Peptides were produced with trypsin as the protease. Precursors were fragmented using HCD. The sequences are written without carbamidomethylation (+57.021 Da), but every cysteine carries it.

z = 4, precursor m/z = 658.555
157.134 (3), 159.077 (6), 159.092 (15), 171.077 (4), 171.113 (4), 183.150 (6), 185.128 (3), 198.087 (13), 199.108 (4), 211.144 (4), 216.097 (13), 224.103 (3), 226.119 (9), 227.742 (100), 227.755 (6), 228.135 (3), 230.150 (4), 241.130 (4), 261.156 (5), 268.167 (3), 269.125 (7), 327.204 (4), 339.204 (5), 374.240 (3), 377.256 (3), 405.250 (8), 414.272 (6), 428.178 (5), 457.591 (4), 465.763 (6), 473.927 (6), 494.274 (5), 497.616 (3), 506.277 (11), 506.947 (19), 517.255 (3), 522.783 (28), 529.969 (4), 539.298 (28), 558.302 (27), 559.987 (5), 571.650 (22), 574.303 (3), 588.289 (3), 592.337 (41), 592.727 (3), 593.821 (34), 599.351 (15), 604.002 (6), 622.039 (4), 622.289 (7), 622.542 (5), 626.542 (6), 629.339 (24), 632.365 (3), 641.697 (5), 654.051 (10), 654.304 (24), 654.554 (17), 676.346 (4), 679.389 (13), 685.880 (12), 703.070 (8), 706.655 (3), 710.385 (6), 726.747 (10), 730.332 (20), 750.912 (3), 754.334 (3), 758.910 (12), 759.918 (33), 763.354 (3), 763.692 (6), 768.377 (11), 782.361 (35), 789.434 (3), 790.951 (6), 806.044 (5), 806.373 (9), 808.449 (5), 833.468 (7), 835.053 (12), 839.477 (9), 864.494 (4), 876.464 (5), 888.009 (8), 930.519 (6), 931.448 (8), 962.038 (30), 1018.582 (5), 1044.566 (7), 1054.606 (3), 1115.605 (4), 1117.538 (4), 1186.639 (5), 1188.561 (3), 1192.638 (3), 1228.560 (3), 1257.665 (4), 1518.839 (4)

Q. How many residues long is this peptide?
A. Number of residues: 25.

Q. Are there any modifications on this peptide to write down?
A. No, nothing to report.

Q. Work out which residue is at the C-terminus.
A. Lysine [K].

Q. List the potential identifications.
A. GASAGVAAQHSQCFAAWYGHCPGLK - firm

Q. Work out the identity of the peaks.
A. [(159.09, "imm(W)"), (198.09, "b3-H2O"), (216.10, "b3"), (269.13, "b4-H2O"), (414.27, "y4"), (574.30, "y5"), (626.54, "y23++++"), (654.05, "precursor-H2O++++"), (654.30, "precursor-NH3++++"), (654.55, "precursor-NH3++++ 13C"), (706.66, "y18+++"), (730.33, "y19+++"), (763.35, "y20+++"), (763.69, "y20+++ 13C"), (768.38, "y7"), (782.36, "y21+++"), (806.04, "y22+++"), (806.37, "y22+++ 13C"), (835.05, "y23+++"), (931.45, "y8"), (1117.54, "y9"), (1188.56, "y10")]